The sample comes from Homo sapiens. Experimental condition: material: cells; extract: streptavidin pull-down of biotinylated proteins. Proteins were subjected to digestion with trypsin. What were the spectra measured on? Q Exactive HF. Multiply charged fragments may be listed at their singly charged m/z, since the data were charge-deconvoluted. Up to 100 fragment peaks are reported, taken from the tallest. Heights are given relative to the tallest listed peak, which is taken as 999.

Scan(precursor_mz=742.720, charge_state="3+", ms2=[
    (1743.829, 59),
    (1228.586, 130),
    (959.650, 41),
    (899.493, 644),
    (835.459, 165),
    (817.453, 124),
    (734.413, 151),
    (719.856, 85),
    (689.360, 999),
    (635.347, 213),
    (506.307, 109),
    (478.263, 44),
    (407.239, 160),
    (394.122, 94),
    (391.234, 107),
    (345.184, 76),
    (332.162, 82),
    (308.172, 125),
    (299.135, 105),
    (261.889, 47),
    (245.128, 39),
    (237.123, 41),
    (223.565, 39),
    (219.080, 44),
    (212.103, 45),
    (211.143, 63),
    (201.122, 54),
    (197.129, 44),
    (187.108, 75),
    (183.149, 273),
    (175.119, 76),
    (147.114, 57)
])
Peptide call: GLHVVEVTYDDVPIPNSPFK
ID confidence: 99%
Elemental formula: C103H156N24O31 | Theoretical neutral mass: 2225.1368 Da | Bond coverage: 12 of 19 | Organism: Homo sapiens | Measured neutral mass: 2225.138 Da
Peak annotations: [(147.11, "y1"), (183.15, "int(PI-28)"), (197.13, "int(VP)"), (201.12, "int(VT)"), (211.14, "int(PI)"), (212.10, "int(PN)"), (245.13, "int(PF)"), (299.14, "int(PNS)"), (308.17, "b3"), (332.16, "int(SPF)"), (345.18, "y6(2+)"), (391.23, "y3"), (394.12, "int(YDD)"), (407.24, "b4"), (478.26, "y4"), (506.31, "b5"), (635.35, "b6"), (689.36, "y6"), (734.41, "b7"), (817.45, "b8-18"), (835.46, "b8"), (899.49, "y8"), (1228.59, "b11")]